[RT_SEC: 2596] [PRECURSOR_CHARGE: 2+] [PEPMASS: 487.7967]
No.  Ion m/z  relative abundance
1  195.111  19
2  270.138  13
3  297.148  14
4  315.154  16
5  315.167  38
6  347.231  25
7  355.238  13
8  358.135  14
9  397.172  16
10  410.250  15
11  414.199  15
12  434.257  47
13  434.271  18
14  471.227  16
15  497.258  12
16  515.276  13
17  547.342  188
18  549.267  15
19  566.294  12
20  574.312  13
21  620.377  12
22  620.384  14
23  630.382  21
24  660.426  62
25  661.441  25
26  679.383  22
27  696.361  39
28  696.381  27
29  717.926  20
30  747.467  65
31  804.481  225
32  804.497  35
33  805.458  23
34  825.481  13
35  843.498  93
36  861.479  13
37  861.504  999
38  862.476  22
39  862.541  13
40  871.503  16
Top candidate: IGGSILSSLK (almost certain, 99%)
Mods: none; Chemical formula: C43H79N11O14; Calculated mass: 973.5808 Da; Precursor error: -2.0 ppm; Intensity explained: 76%; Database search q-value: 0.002; Source protein: Actin, cytoplasmic 2 (NEF87_003313, A0ABY6HUK8); Location: 344-353; Precursor neutral mass: 973.579 Da
Ions assigned: 861.504 -> y9; 804.481 -> y8; 547.342 -> y5; 843.498 -> y9-H2O; 747.467 -> y7; 660.426 -> y6; 434.257 -> y4; 315.167 -> b4; 347.231 -> y3

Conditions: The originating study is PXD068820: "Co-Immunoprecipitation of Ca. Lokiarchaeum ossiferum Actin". Sample species: Candidatus Lokiarchaeum ossiferum. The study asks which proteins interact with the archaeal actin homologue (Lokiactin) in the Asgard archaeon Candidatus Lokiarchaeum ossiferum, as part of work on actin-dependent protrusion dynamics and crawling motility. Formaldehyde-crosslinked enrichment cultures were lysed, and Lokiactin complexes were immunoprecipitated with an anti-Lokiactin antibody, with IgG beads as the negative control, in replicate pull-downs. Experimental condition: material: formaldehyde-crosslinked cell lysate; treatment: anti-Lokiactin antibody pull-down; extract: immunoprecipitation, on-bead digest. Proteins were digested with trypsin. Analysis was carried out on timsTOF HT.